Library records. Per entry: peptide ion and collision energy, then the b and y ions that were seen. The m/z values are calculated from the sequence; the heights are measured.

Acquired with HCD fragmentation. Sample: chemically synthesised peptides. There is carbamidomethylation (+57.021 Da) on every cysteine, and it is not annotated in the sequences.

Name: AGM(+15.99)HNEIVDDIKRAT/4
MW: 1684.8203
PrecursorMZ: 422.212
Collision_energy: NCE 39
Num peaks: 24
120.066 4 y1
129.066 8 b2
207.084 4 b4++
238.153 3 y4++
294.695 36 y5++
328.626 2 b6++
347.204 26 y3
352.208 11 y6++
385.169 4 b7++
409.722 18 y7++
413.160 4 b4
459.256 15 y8++
470.916 4 y12+++
475.299 100 y4
515.798 2 y9++
527.203 5 b5
588.383 35 y5
656.246 13 b6
703.410 35 y6
769.330 4 b7
818.437 54 y7
917.505 19 y8
1030.589 4 y9
1273.675 2 y11

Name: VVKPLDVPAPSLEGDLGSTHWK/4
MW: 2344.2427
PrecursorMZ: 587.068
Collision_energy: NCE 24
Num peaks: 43
147.113 1 y1
199.144 7 b2
326.705 6 b6++
327.239 1 b3
329.669 1 y5++
333.192 5 y2
358.180 2 y6++
376.239 11 b7++
414.722 4 y7++
424.766 15 b8++
460.284 8 b9++
472.235 1 y8++
476.237 55 y13+++
499.916 1 y14+++
500.746 2 y9++
508.811 1 b10++
532.267 70 y15+++
537.376 1 b5
552.327 1 b11++
565.267 4 y10++
571.299 1 y4
621.809 4 y11++
652.403 31 b6
658.331 2 y5
665.325 6 y12++
673.678 1 y19+++
713.852 100 y13++
715.352 16 y6
716.376 7 y20+++
751.471 37 b7
759.414 1 b15++
797.897 45 y15++
828.436 2 y7
844.467 1 b17++
847.431 1 y16++
919.561 7 b9
943.463 1 y8
1000.485 3 y9
1010.013 1 y19++
1129.527 2 y10
1242.611 1 y11
1329.643 1 y12
1426.696 1 y13

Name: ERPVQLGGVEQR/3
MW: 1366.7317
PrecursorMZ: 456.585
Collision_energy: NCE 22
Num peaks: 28
175.119 2 y1
216.614 1 y3++
241.640 1 b4++
266.148 5 y4++
286.151 4 b2
294.659 5 y5++
303.178 8 y2
305.669 41 b5++
323.169 16 y6++
362.211 24 b6++
379.711 14 y7++
390.722 18 b7++
419.233 5 b8++
432.220 39 y3
443.741 1 y8++
468.767 3 b9++
482.272 15 b4
531.289 9 y4
533.288 1 b10++
541.801 2 y10++
588.310 45 y5
610.331 68 b5
645.331 100 y6
723.415 14 b6
758.416 40 y7
780.436 6 b7
837.458 10 b8
936.526 1 b9

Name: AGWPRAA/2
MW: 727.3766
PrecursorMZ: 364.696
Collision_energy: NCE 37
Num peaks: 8
129.066 5 b2
161.092 1 y2
207.627 2 y4++
315.145 1 b3
317.193 8 y3
414.246 100 y4
600.325 5 y5
657.347 8 y6

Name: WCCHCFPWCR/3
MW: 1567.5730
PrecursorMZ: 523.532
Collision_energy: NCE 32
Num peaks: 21
175.119 11 y1
309.644 19 y4++
322.607 3 b4++
335.150 10 y2
347.117 3 b2
383.179 1 y5++
402.622 4 b5++
463.194 1 y6++
476.157 1 b6++
507.148 1 b3
521.229 21 y3
531.723 12 y7++
611.739 10 y8++
618.282 100 y4
644.207 4 b4
691.754 32 y9++
765.350 18 y5
804.237 3 b5
925.381 16 y6
951.306 1 b6
1062.440 5 y7

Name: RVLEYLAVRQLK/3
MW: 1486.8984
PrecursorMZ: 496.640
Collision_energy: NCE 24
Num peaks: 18
147.113 23 y1
260.197 4 y2
322.216 3 y5++
331.187 4 b5++
357.735 15 y6++
369.261 3 b3
414.277 9 y7++
495.808 37 y8++
498.303 47 b4
544.357 9 y4
550.832 11 b9++
614.862 33 b10++
643.425 23 y5
661.367 72 b5
666.406 5 y11++
671.404 100 b11++
714.462 48 y6
827.546 7 y7

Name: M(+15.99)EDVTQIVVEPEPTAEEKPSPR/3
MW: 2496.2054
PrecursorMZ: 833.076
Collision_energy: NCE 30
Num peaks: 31
175.119 5 y1
272.172 3 y2
277.085 29 b2
359.204 2 y3
392.112 56 b3
456.257 29 y4
491.181 31 b4
507.764 3 y9++
556.291 81 y10++
584.352 12 y5
592.228 11 b5
620.812 4 y11++
669.338 100 y12++
713.394 10 y6
720.287 18 b6
733.860 19 y13++
783.394 22 y14++
832.928 61 y15++
842.437 10 y7
889.470 11 y16++
913.474 7 y8
932.439 14 b8
953.499 7 y17++
1004.023 10 y18++
1031.508 4 b9
1111.574 56 y10
1240.617 6 y11
1337.670 83 y12
1466.712 20 y13
1565.781 15 y14
1664.849 4 y15

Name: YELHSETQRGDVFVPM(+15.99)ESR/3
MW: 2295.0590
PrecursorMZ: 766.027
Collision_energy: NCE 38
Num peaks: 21
175.119 33 y1
262.151 71 y2
293.113 100 b2
318.145 16 y5++
391.194 8 y3
406.197 8 b3
543.256 24 b4
630.288 3 b5
635.282 34 y5
658.797 28 b11++
708.331 12 b12++
734.350 8 y6
759.331 4 b6
769.375 10 y13++
781.865 11 b13++
833.896 5 y14++
877.412 43 y15++
881.419 4 y7
945.942 18 y16++
980.487 4 y8
1002.484 10 y17++

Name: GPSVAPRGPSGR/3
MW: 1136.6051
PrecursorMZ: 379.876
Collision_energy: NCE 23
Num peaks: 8
155.081 14 b2
242.114 5 b3
363.704 17 y7++
399.222 42 y8++
412.219 2 b5
448.757 29 y9++
473.247 5 y5
492.273 100 y10++